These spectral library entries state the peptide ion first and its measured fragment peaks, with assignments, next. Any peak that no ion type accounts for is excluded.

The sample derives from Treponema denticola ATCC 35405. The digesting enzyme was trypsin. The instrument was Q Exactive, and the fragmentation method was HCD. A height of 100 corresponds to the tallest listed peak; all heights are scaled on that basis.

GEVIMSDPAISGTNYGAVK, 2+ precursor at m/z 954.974
129.102: 6.1 [y1-H2O]
136.076: 4.9 [Imm-Y]
147.113: 7.6 [y1]
159.077: 8.4 [a2]
169.097: 11.6 [internal-PA]
185.165: 9.4 [internal-VI-CO]
187.072: 50.5 [b2]
213.160: 8.3 [internal-VI]
217.137: 12.6 [internal-IM-CO]
229.118: 4.5 [internal-EV]
245.132: 8.5 [internal-IM]
246.182: 5.3 [y2]
258.145: 14.4 [a3]
282.181: 6.4 [internal-PAI]
284.124: 5.1 [internal-DPA]
286.140: 100.0 [b3]
334.107: 4.8 [internal-MSD]
371.229: 9.3 [a4]
374.240: 13.7 [y4]
399.224: 15.6 [b4]
447.191: 5.2 [internal-IMSD]
537.305: 12.1 [y5]
752.394: 6.5 [y7]
809.416: 14.1 [y8]
896.448: 37.5 [y9]
1009.531: 11.5 [y10]
1080.571: 5.6 [y11]
1177.623: 57.8 [y12]
1292.651: 7.1 [y13]
1379.683: 10.4 [y14]
1510.725: 7.8 [y15]
Confidence: firm

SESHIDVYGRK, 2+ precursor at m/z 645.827
129.102: 100.0 [y1-H2O]
130.087: 28.7 [y1-NH3]
136.076: 16.3 [Imm-Y]
147.113: 32.4 [y1]
189.087: 24.5 [a2]
197.104: 30.3 [internal-SH-CO]
207.088: 9.6 [internal-SH-H2O]
217.082: 25.3 [b2]
223.156: 25.3 [internal-HI-CO]
225.098: 57.9 [internal-SH]
251.151: 12.9 [internal-HI]
338.182: 13.2 [internal-SHI]
360.234: 8.9 [y3]
413.178: 36.4 [a4]
423.162: 24.8 [b4-H2O]
441.173: 41.9 [b4]
494.273: 51.1 [y8++]
523.300: 20.3 [y4]
526.264: 12.0 [a5]
537.791: 11.8 [y9++]
554.259: 10.5 [b5]
622.368: 49.3 [y5]
669.284: 10.3 [b6]
720.370: 11.6 [y6-NH3]
737.395: 100.0 [y6]
850.479: 86.2 [y7]
987.537: 12.9 [y8]
1074.576: 13.1 [y9]
Confidence: firm